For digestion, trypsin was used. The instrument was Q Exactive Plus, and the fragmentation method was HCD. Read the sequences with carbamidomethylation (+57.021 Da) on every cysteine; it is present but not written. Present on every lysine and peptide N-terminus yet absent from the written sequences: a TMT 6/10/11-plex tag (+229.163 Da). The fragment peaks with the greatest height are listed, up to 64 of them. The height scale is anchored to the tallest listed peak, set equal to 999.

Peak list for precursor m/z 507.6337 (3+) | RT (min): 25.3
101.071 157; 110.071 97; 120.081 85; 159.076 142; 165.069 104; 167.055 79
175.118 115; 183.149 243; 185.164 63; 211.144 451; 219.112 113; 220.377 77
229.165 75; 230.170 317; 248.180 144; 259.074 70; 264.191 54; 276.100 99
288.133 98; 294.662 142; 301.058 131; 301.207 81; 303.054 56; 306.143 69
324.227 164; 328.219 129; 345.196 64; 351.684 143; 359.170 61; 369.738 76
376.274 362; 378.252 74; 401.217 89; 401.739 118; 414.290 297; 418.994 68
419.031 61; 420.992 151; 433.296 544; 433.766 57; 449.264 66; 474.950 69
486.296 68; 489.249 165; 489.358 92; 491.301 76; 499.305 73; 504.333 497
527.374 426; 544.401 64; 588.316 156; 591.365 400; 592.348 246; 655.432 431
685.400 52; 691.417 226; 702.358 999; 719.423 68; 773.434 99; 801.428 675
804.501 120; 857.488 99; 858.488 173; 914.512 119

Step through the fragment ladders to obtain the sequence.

From precursor m/z 507.6337 and charge 3+, the neutral mass comes to 1519.879 Da.

Beginning at water plus a proton (19.018), read the y ions from the C-terminus:
y1 376.274: +357.256 = K(+229.16)
y2 433.296: +57.022 = G
y3 504.333: +71.037 = A
y4 591.365: +87.032 = S
y5 719.423: +128.058 = Q
Whole peptide (MH+) minus the last y ion: 801.46 = an unresolved gap

Series: b; read from: N-terminus; start: a proton (1.007):
b1 301.207: +300.200 = A with the terminal +229.16
b2 414.290: +113.083 = L/I
b3 527.374: +113.084 = L/I
b4 655.432: +128.058 = Q

Between the cleavages of b 655.432 and y 719.423, by the precursor mass: 147.04 = M(+15.99)

Result: AILQM[Oxidation]QSAGK, 1519.880 Da (calculated). The masses do not tell L from I, so that choice is not read from the ladders.

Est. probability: 99%
Marked peaks: 376.27 (y1+), 433.30 (y2+), 504.33 (y3+), 591.37 (y4+), 719.42 (y5+), 301.21 (b1+), 414.29 (b2+), 527.37 (b3+), 655.43 (b4+), 489.25 (y7-NH3++), 101.07 (Imm-Q), 230.17 (intact tag)